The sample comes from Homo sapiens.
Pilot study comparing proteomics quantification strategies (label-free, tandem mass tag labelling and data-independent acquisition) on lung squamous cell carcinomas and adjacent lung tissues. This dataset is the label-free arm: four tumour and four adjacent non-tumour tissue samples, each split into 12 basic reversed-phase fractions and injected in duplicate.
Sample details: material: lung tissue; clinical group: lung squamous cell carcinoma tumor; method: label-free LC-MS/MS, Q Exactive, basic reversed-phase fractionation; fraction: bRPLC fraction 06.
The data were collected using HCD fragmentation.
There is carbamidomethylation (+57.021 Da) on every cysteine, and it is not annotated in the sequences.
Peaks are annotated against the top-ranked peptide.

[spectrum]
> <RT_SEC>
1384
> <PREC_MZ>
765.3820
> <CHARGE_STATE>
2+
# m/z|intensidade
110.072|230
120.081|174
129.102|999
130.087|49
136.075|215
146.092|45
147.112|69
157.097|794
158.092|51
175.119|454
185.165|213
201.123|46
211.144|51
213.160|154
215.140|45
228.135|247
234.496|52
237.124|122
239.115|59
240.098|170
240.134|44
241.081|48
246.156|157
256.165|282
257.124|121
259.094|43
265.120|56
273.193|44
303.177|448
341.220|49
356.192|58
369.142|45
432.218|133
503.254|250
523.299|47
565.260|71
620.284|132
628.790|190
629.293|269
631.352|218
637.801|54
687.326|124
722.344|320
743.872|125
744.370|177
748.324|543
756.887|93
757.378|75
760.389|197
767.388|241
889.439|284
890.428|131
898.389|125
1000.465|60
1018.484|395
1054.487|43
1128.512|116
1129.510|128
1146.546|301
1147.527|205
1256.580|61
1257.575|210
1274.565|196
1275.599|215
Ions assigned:
y1	175.119
y2	303.177
y3	432.218
y4	503.254
y5	631.352
y6	760.389
y7	889.439
y8	1018.484
y9	1146.546
y10^2+	637.801
y11^2+	687.326
b1	157.097
b2	256.165
y1-NH3	158.092
y8-H2O	1000.465
y9-H2O	1128.512
y9-NH3	1129.510
y9-NH3^2+	565.260
y10-H2O	1256.580
y10-NH3	1257.575
y10-H2O^2+	628.790
y10-NH3^2+	629.293
a1	129.102
internal VQ	228.135
internal EE-H2O	241.081
internal QQ	257.124
internal EE	259.094
internal VQQ	356.192
Potential peptides: {"[Carbamyl]-LVQQEEEKAEQR": 0.99}
Modifications: carbamylation on the N-terminus; Theoretical neutral mass: 1528.7481 Da; Explained intensity: 58%; Cleavages seen: 11 of 11; From protein: Spliceosome associated factor 3, U4/U6 recycling protein (SART3, Q15020); Precursor neutral mass: 1528.749 Da